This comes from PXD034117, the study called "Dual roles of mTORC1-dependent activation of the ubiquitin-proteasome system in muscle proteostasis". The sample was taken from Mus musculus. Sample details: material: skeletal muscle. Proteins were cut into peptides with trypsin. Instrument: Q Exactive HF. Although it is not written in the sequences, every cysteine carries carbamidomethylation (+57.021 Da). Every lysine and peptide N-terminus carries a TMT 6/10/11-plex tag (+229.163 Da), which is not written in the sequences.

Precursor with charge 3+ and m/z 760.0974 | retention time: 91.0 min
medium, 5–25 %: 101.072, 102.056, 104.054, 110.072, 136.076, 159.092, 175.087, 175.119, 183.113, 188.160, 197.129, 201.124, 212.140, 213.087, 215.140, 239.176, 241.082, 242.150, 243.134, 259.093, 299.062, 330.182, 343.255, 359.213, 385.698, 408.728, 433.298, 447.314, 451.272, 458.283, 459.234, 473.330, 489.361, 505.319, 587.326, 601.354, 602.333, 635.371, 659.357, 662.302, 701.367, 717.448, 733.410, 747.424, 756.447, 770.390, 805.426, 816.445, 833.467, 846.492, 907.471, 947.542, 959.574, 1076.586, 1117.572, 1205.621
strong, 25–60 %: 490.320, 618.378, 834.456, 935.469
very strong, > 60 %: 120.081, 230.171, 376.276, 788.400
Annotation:
imm(Q)	101.072
imm(E)	102.056
imm(F)	120.081
IS-H2O internal	183.113
IS internal	201.124
IE-CO internal	215.140
whole tag	230.171
IE internal	243.134
b1	359.213
y1	376.276
b2	458.283
y2	490.320
b3	587.326
y3-NH3	601.354
y3	618.378
b4	701.367
y4	717.448
b5-H2O	770.390
b5	788.400
y5	846.492
a6	907.471
b6	935.469
y6	959.574
b8-H2O	1117.572
Leading candidate: EVENSFISALIEVQNK, 99%
Modified residues: only the fixed ones
Calculated monoisotopic mass: 2277.2622 Da
Precursor error: +3.6 ppm
Intensity explained: 58%
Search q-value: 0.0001
Protein match: Fasciculation and elongation protein zeta-2 (Fez2, Q6TYB5)
Protein's organism: Mus musculus
Neutral mass: 2277.270 Da